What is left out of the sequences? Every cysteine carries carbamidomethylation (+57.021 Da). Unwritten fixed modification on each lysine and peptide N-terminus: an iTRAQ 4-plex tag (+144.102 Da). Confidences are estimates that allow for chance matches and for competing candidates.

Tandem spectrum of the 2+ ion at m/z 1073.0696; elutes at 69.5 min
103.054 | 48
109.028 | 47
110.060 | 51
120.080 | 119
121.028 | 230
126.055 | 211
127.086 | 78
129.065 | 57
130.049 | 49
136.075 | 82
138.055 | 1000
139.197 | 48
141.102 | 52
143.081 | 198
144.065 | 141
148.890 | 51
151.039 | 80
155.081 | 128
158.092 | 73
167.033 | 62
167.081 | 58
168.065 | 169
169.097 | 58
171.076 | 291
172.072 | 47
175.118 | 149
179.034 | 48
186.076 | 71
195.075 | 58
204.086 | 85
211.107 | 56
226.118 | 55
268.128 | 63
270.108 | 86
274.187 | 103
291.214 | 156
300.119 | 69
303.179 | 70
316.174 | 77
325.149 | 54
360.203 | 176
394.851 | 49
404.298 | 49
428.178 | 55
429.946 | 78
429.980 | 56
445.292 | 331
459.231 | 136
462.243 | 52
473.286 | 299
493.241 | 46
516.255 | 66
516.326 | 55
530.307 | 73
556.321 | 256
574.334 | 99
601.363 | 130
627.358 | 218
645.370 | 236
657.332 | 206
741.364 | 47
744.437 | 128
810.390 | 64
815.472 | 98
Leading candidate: GTGLTAVAVQEGNSDVVEVR
P(correct): 99%
Calculated monoisotopic mass: 2144.1195 Da
Explained intensity: 34%
Bonds covered: 10 of 19
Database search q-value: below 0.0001
Protein match: Sushi domain-containing protein 2 (SUSD2, Q9UGT4)
Protein positions: 500-519
Order not fixed by the main ion series: G1-T2, V9-D15, V16-E18
Annotated peaks:
| m/z | ion |
|---|---|
| 158.09 | y1-NH3 |
| 175.12 | y1 |
| 274.19 | y2 |
| 303.18 | b2 |
| 360.20 | b3 |
| 445.29 | a4 |
| 473.29 | b4 |
| 556.32 | b5-H2O |
| 574.33 | b5 |
| 601.36 | y5 |
| 627.36 | b6-H2O |
| 645.37 | b6 |
| 657.33 | y12-NH3++ |
| 744.44 | b7 |
| 815.47 | b8 |

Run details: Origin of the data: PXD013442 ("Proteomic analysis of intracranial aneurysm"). The specimen is from Homo sapiens. Recorded for this sample: material: brain vessel tissue; groups in itraq mix: control and three intracranial aneurysm subgroups (pooled). For digestion, trypsin was used. Instrument: LTQ Orbitrap; fragmentation: HCD.